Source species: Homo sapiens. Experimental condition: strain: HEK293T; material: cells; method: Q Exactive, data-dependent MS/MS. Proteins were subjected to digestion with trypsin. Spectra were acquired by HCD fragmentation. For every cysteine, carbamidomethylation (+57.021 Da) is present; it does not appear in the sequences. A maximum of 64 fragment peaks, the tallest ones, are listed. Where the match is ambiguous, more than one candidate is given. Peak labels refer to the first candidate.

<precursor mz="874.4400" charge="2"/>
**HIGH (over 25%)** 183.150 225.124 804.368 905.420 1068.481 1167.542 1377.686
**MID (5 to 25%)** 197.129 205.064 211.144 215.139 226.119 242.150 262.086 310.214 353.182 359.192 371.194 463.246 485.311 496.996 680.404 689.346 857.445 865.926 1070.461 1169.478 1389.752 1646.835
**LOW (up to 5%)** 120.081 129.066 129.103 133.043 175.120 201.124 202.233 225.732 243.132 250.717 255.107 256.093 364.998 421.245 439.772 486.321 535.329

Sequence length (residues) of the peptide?
Its length is 14 residues.

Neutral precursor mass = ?
1746.865 Da; that is (m/z − 1.00728) times 2.

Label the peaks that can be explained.
463.246 y3, 804.368 y6, 905.420 y7, 1068.481 y8, 1167.542 y9, 1377.686 y11, 689.346 y11++, 243.132 b2, 371.194 b3, 680.404 b6, 129.103 y1-H2O, 225.124 b2-H2O, 353.182 b3-H2O, 215.139 a2, 865.926 p-NH3++, 183.150 internal PI-CO, 211.144 internal PI, 226.119 internal QP, 242.150 internal LQ, 310.214 internal PIV, 133.043 imm. C(cam)

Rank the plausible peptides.
ELQPIVYTPEDCRK
Match confidence: secure, 99%

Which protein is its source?
Kinesin-like protein KIF18A (KIF18A, Q8NI77), residues 699 to 712.

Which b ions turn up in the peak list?
b2, b3 and b6.

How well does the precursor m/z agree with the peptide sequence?
The error is +2.5 ppm relative to the theoretical m/z of 874.4378.

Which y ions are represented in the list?
y3, y6, y7, y8, y9 and y11.